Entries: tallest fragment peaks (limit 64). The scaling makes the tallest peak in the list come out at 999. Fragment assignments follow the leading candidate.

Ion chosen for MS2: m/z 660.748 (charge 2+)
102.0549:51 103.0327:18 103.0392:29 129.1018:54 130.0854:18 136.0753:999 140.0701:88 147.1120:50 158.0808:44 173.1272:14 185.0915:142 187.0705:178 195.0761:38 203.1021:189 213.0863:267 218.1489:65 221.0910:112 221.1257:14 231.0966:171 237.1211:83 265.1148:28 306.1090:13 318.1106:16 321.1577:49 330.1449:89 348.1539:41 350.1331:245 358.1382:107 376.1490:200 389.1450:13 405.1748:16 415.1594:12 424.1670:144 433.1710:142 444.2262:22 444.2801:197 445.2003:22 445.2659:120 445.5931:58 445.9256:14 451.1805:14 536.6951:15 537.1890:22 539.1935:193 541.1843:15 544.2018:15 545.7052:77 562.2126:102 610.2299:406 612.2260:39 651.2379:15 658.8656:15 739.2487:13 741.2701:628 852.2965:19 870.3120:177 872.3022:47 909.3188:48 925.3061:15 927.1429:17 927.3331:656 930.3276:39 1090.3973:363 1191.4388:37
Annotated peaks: 102.0549 (a1) | 129.1018 (y1-H2O) | 130.0854 (y1-NH3) | 136.0753 (immonium Y) | 147.1120 (y1) | 187.0705 (GE internal) | 203.1021 (a2) | 213.0863 (b2-H2O) | 218.1489 (y2) | 221.0910 (YG internal) | 231.0966 (b2) | 237.1211 (TY-CO internal) | 265.1148 (TY internal) | 318.1106 (GEM internal) | 321.1577 (y3) | 350.1331 (YGE internal) | 376.1490 (b3-H2O) | 389.1450 (GEMA internal) | 424.1670 (y4) | 433.1710 (b4-H2O) | 451.1805 (b4) | 536.6951 (y10-H2O++) | 537.1890 (y10-NH3++) | 539.1935 (y5) | 545.7052 (y10++) | 562.2126 (b5-H2O) | 610.2299 (y6) | 741.2701 (y7) | 852.2965 (y8-H2O) | 870.3120 (y8) | 909.3188 (y9-H2O) | 927.3331 (y9) | 1090.3973 (y10) | 1191.4388 (y11)
Sequence: ETYGEMADCCAK 99%
Modifications: none; Chemical formula: C52H81N13O21S3; Theoretical neutral mass: 1319.4832 Da; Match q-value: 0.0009; Taxon: Homo sapiens; Neutral mass: 1319.481 Da

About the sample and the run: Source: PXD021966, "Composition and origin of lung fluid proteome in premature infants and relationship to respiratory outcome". The sample under study is from Homo sapiens. Global proteomics of tracheal aspirate and plasma from intubated extremely premature infants with lung injury, to find the composition and origin of lung fluid proteins and candidate biomarkers of later respiratory outcome. This deposit contains tracheal aspirate and plasma runs from different infants. Recorded for this sample: material: tracheal aspirate; clinical group: intubated premature infant with lung injury. The digestion used trypsin. The spectra come from Q Exactive, and fragmentation was by HCD.